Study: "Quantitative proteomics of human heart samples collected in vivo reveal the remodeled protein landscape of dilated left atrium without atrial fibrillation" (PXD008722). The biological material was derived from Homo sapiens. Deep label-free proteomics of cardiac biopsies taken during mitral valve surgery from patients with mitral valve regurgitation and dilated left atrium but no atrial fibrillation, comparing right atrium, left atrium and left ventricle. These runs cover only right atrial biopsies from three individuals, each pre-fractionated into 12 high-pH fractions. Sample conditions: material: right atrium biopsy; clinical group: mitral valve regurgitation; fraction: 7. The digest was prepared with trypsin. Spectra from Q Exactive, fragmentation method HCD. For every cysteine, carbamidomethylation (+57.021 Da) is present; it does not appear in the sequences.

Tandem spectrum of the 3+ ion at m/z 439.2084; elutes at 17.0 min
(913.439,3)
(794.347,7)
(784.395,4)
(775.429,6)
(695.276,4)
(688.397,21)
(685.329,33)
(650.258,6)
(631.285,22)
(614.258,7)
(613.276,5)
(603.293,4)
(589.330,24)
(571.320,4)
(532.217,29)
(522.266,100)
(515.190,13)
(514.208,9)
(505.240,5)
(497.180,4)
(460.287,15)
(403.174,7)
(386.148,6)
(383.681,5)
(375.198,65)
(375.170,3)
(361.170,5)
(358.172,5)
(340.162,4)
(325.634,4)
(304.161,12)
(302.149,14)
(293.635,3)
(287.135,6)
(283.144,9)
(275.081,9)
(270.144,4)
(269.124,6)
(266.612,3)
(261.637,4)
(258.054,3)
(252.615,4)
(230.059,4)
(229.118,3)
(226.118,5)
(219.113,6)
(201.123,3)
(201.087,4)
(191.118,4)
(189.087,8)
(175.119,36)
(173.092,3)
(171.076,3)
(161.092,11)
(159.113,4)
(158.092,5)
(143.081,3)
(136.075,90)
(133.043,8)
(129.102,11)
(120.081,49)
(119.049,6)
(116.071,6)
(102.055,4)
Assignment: CNKEVYFAER
Probability: 99%
Mods: only the fixed ones; Formula: C57H86N16O18S; Error: +0.5 ppm; Share of listed intensity explained: 74%; Backbone bonds with an ion: 8 of 9; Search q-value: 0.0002; Source protein: Cysteine-rich protein 1 (CRIP1, P50238); Neutral mass: 1314.603 Da; Order not shown by the fragments: C1-N2
Fragment assignments: 102.055 imm E, 120.081 imm F, 133.043 a1, 136.075 imm Y, 158.092 y1-17, 173.092 internal-AE-28, 175.119 y1, 191.118 internal-FA-28, 201.087 internal-AE, 201.123 internal-EV-28, 219.113 internal-FA, 229.118 internal-EV, 258.054 b2-17, 261.637 y4^2, 266.612 b4^2, 275.081 b2, 287.135 y2-17, 304.161 y2, 358.172 y3-17, 375.198 y3, 386.148 b3-17, 403.174 b3, 505.240 y4-17, 514.208 b4-18, 515.190 b4-17, 522.266 y4, 532.217 b4, 603.293 a5, 613.276 b5-18, 614.258 b5-17, 631.285 b5, 685.329 y5, 784.395 y6, 794.347 b6, 913.439 y7